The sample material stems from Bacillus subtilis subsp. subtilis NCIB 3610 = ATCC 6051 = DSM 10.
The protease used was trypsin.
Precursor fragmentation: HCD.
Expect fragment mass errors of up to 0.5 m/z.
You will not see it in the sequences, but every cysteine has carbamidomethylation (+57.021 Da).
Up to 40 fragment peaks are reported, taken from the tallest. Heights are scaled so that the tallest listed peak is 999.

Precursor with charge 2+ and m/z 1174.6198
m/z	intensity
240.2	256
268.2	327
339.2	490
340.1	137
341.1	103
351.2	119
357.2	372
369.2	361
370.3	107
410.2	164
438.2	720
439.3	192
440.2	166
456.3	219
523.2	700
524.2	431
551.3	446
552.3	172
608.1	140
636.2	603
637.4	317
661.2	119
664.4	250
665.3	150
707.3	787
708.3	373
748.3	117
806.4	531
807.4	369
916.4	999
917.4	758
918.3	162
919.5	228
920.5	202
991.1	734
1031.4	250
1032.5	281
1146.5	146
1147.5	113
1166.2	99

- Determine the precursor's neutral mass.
  The neutral mass is 2347.225 Da, from (m/z − 1.00728) × 2.

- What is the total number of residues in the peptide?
  The peptide has 23 residues.

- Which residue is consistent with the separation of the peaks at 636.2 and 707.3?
  The two peaks differ by 71.1; this matches alanine (A), residue mass 71.0.

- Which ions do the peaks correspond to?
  {"y8": 916.4, "b8": 707.3, "b6": 523.2, "b7": 636.2, "b9": 806.4, "b8 isotope": 708.3, "b4": 369.2, "b3": 268.2, "b11": 1032.5, "a3": 240.2, "y9": 1031.4, "b10": 919.5, "y10": 1146.5, "b4-H2O": 351.2, "y5": 661.2, "y6": 748.3, "y10 isotope": 1147.5, "b4 isotope": 370.3}

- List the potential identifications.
    [-17.0265]-QGVTPGLAVILIGDDPASHSYVR 99%

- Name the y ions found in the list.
  y5, y6, y8, y9 and y10.

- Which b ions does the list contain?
  b3, b4, b6, b7, b8, b9, b10 and b11.